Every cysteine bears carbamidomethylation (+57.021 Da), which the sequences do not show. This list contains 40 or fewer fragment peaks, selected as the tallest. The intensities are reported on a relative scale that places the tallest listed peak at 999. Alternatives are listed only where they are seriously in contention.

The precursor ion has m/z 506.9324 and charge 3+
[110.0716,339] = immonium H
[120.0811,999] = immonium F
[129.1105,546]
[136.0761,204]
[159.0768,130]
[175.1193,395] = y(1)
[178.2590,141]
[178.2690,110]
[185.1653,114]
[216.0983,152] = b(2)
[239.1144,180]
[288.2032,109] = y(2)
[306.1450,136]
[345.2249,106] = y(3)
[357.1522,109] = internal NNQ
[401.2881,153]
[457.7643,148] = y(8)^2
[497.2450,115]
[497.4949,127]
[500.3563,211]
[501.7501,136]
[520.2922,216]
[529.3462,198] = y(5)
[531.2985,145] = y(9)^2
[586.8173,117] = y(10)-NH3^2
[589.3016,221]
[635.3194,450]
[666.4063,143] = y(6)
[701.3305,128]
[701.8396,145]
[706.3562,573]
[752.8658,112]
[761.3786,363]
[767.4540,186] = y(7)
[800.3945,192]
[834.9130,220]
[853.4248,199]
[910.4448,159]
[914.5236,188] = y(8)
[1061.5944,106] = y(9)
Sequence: TNNQFFTHALGLR
Confidence: firm, 99%
Other contenders: -
PTMs: none | Formula: C68H103N21O19 | Backbone bonds with an ion: 9 of 12 | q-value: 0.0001 | Neutral mass: 1517.775 Da
Likely also present: TGFADLMTR (2+), giving 159.0768 b(2) | 306.1450 b(3) | 520.2922 y(4) | 635.3194 y(5) | 706.3562 y(6) | 853.4248 y(7) | 910.4448 y(8)

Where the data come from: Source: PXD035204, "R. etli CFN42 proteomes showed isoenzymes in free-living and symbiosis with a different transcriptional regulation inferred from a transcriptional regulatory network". Sample source (organism): Rhizobium etli CFN 42. enzyme=trypsin. The spectra come from LTQ, and fragmentation was by HCD.